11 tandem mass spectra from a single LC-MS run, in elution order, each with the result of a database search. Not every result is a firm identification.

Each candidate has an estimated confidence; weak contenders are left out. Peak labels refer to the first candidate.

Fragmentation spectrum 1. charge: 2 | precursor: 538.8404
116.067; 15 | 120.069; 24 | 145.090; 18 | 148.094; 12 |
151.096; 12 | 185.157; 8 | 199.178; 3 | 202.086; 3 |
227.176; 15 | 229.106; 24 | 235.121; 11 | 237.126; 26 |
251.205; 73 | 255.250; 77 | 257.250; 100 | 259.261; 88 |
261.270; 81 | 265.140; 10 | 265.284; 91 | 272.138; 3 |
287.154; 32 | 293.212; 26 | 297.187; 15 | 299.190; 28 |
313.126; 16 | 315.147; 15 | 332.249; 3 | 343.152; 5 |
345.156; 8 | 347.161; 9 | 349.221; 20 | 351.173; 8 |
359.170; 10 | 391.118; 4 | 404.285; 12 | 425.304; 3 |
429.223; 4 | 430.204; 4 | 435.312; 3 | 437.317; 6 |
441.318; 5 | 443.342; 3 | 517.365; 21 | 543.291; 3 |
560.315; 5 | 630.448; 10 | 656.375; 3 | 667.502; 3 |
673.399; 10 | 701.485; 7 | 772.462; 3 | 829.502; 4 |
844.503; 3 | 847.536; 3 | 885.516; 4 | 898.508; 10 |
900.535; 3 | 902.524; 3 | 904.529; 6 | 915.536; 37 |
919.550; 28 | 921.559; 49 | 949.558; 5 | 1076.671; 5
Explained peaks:
  560.315 y5
  673.399 y6
  404.285 b1
  517.365 b2
  630.448 b3
  701.485 b4
  272.138 y2-NH3
  359.170 y3-NH3
  429.223 y4-H2O
  430.204 y4-NH3
  543.291 y5-NH3
  656.375 y6-NH3
  1076.671 precursor
Assignment: (tmtpro)-VILASNR, 90%
Intensity explained: 8%
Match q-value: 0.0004

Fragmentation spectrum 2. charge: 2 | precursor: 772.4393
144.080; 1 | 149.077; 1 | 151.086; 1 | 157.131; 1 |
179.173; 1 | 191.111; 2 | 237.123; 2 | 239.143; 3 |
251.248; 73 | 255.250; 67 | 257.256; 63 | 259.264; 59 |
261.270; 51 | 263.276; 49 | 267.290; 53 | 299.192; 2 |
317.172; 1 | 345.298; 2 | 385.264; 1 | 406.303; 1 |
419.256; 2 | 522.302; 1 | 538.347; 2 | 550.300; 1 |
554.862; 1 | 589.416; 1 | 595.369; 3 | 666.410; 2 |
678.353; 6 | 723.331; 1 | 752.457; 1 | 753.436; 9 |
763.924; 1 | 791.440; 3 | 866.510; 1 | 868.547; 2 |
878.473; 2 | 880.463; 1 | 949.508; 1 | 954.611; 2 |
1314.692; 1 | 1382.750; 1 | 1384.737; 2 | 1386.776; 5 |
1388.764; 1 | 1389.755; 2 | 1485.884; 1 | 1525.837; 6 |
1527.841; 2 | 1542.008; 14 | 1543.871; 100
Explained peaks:
  538.347 y2
  595.369 y3
  666.410 y4
  753.436 y5
  866.510 y6
  419.256 b1
  550.300 b2
  678.353 b3
  791.440 b4
  878.473 b5
  949.508 b6
  522.302 a2
  763.924 precursor-NH3++
  1543.871 precursor
Assignment: (tmtpro)-NMQLSAGSK(tmtpro), 90%
Intensity explained: 22%
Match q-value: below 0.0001

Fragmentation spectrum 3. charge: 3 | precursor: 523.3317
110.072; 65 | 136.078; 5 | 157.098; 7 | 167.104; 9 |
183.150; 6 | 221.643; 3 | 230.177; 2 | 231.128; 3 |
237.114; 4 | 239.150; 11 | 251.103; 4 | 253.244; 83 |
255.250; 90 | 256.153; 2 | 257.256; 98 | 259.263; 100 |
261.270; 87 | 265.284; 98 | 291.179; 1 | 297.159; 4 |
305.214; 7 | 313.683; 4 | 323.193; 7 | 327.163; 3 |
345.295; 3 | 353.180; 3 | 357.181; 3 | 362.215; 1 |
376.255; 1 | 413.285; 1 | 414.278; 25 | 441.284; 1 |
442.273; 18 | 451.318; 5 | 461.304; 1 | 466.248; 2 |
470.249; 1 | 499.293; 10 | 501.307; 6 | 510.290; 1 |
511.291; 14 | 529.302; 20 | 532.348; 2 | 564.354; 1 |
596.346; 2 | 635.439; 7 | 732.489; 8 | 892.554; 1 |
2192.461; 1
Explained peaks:
  451.318 y1
  635.439 y3
  732.489 y4
  442.273 b1
  221.643 b1++
  529.302 b2
  313.683 b3++
  362.215 b4++
  511.291 b2-H2O
  256.153 b2-H2O++
  414.278 a1
  501.307 a2
  110.072 imm H
  305.214 whole tag
Assignment: (tmtpro)-HSPPIPLAK(tmtpro), 99%
Intensity explained: 22%
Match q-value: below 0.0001

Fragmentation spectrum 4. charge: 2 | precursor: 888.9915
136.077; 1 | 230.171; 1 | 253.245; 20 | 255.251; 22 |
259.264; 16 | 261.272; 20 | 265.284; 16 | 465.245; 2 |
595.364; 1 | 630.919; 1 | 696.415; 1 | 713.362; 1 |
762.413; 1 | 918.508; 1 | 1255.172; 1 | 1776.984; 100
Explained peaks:
  595.364 y3
  696.415 y4
  465.245 b1
  762.413 b4
  918.508 b6
  1776.984 precursor
  136.077 imm Y
Assignment: (tmtpro)-C(cam)SPIGVYTSGK(tmtpro), 90%
Intensity explained: 52%
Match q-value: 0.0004

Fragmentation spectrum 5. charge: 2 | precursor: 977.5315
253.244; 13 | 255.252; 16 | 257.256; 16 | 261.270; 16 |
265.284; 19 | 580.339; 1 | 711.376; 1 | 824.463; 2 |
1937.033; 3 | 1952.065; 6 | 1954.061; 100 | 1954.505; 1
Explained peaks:
  580.339 b2
  711.376 b3
  824.463 b4
  1954.061 precursor
Assignment: (tmtpro)-QFMIFTQSSEK(tmtpro), 90%
Intensity explained: 53%
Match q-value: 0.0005

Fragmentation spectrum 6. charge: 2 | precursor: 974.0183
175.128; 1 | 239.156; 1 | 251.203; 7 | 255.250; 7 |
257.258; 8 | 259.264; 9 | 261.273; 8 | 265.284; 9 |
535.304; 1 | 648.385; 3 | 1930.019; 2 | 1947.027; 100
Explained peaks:
  535.304 b2
  648.385 b3
  1947.027 precursor
Assignment: (tmtpro)-TELPQFVSYFQQR, 60%; alternatively something unlisted, 40%

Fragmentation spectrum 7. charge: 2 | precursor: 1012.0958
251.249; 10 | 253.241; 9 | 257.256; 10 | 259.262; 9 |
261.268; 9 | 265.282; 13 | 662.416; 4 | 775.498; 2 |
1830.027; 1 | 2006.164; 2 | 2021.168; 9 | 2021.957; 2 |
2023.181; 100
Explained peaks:
  662.416 y3
  775.498 y4
  2023.181 precursor
Assignment: (tmtpro)-LGGVQFNIDLPNK(tmtpro), 60%; alternatively something unlisted, 40%

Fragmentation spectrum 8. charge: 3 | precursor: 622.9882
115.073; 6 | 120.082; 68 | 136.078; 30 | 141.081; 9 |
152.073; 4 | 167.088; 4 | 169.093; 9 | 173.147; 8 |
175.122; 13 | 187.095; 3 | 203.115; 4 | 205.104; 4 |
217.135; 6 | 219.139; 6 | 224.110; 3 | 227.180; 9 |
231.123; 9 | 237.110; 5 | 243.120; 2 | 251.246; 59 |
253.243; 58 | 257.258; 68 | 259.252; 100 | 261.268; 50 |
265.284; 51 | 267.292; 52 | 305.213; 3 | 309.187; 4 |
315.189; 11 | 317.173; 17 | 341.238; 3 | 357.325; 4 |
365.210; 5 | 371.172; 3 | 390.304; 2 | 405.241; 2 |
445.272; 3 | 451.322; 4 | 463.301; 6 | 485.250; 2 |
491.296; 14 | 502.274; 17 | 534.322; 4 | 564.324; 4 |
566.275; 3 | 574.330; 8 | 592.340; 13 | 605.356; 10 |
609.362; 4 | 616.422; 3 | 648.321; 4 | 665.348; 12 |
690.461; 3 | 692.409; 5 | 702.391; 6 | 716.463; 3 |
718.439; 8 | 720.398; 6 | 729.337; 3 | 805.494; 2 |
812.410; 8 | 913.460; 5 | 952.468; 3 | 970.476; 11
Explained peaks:
  566.275 y4
  729.337 y5
  491.296 b1
  592.340 b2
  720.398 b3
  502.274 y4-CH4SO
  812.410 y6-CH4SO
  913.460 y7-CH4SO
  970.476 y8-CH4SO
  574.330 b2-H2O
  702.391 b3-H2O
  463.301 a1
  692.409 a3
  120.082 imm F
  136.078 imm Y
  305.213 whole tag
Assignment: (tmtpro)-WTQLGTFYPFM(ox)R, 99%
Intensity explained: 24%
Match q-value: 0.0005

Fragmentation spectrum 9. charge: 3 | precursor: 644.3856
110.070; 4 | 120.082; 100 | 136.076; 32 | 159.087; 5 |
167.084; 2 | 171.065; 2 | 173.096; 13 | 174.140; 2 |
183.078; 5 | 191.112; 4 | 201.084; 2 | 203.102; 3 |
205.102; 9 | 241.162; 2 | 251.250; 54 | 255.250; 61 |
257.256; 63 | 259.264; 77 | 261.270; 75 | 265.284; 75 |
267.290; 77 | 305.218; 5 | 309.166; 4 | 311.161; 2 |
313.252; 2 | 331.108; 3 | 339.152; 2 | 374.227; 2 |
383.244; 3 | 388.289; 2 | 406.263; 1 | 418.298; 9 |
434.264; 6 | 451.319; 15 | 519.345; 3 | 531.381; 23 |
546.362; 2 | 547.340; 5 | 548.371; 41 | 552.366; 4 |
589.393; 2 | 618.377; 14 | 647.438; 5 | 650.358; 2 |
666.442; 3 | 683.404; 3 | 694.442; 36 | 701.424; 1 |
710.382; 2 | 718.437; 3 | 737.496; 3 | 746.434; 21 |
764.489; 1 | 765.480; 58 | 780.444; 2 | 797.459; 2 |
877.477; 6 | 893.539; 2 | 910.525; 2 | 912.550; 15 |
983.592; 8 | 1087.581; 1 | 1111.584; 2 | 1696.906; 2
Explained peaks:
  451.319 y1
  548.371 y2
  647.438 y3
  418.298 b1
  531.381 b2
  694.442 b3
  765.480 b4
  912.550 b5
  983.592 b6
  666.442 a3
  120.082 imm F
  136.076 imm Y
Assignment: (tmtpro)-LLYAFAEATVPK(tmtpro), 99%
Intensity explained: 35%
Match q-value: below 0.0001
Further peaks fit a co-eluting peptide: (tmtpro)-EIAQMFLNMTK(tmtpro), charge 3, m/z 645.36; its peaks: b2 547.340, y2 552.366, b3 618.377, y3 683.404, b4 746.434, b5 877.477

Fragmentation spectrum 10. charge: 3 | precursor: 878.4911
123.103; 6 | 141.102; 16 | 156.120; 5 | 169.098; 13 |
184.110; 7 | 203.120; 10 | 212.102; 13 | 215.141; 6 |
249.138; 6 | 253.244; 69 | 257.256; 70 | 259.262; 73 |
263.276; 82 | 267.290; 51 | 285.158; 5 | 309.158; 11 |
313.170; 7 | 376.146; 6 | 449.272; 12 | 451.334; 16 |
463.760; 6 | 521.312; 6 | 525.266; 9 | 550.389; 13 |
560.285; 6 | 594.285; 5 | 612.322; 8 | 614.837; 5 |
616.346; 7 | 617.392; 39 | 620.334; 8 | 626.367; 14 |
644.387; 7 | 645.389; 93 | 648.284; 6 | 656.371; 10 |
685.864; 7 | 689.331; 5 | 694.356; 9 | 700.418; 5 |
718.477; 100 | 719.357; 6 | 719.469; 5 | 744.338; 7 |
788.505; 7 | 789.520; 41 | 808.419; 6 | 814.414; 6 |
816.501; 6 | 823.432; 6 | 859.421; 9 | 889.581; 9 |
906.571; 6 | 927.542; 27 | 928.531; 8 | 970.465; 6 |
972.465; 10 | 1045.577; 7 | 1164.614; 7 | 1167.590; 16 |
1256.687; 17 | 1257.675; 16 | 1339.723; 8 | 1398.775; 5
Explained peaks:
  550.389 y2
  718.477 y4
  789.520 y5
  449.272 b2
  645.389 b4
  1256.687 b11
  617.392 a4
  212.102 PGG internal
  525.266 PGGALE internal
Assignment: (tmtpro)-GSPVPGGALESMVQMVAPAVK(tmtpro), 90%
Intensity explained: 31%
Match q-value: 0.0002

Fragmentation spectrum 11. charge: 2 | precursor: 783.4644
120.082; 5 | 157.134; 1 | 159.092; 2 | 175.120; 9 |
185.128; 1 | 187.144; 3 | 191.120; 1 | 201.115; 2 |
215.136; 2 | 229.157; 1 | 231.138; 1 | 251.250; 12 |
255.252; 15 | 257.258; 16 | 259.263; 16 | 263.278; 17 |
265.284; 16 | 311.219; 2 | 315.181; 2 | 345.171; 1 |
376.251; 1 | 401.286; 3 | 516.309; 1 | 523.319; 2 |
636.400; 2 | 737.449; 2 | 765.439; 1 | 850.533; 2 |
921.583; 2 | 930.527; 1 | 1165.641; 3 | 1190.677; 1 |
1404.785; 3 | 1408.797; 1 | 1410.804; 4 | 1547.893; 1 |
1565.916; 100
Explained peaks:
  175.120 y1
  401.286 y3
  516.309 y4
  930.527 y8
  1190.677 y10
  376.251 b1
  523.319 b2
  636.400 b3
  737.449 b4
  850.533 b5
  1165.641 b8
  1565.916 precursor
  120.082 imm F
Assignment: (tmtpro)-AFLTLAEDILR, 90%
Intensity explained: 52%
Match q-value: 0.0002
Organism: Cricetulus griseus

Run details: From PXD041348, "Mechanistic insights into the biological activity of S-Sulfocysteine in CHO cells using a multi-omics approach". Derived from Cricetulus griseus. Digestion: trypsin. The instrument used was timsTOF Pro.